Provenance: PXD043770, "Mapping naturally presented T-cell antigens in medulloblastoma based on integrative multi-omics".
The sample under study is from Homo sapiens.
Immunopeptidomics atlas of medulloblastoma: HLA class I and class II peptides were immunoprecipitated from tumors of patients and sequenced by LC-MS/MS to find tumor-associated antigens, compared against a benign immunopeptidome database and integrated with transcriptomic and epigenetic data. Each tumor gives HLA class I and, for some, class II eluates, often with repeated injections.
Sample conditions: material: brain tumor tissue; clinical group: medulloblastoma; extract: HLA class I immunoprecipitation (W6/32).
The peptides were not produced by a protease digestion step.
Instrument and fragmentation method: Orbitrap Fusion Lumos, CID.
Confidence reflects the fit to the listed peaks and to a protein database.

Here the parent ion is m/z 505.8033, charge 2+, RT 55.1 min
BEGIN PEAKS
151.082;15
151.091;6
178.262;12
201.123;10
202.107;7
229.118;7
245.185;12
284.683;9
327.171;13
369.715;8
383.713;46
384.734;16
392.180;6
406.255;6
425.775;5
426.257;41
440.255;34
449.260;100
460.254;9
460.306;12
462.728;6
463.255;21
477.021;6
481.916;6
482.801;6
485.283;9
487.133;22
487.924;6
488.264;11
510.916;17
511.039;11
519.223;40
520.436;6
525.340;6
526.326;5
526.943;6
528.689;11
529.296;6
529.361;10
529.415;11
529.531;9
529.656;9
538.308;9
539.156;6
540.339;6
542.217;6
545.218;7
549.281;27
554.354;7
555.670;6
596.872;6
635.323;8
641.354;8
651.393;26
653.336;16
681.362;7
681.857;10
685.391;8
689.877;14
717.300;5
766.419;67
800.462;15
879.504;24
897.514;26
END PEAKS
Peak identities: 245.185 y2 +LL, 800.462 y7, 897.514 y8 +P, 449.260 y8++, 538.308 b5, 651.393 b6 +I, 766.419 b7 +D, 383.713 b7++, 879.504 b8 +L, 440.255 b8++, 653.336 internal-PNRGID
Possible peptides:
1. IPNRGIDLL | 99%
Mass error: +0.0 ppm
Matched intensity: 40%
Bonds covered: 6 of 8
Protein: Matrin-3 (MATR3, P43243)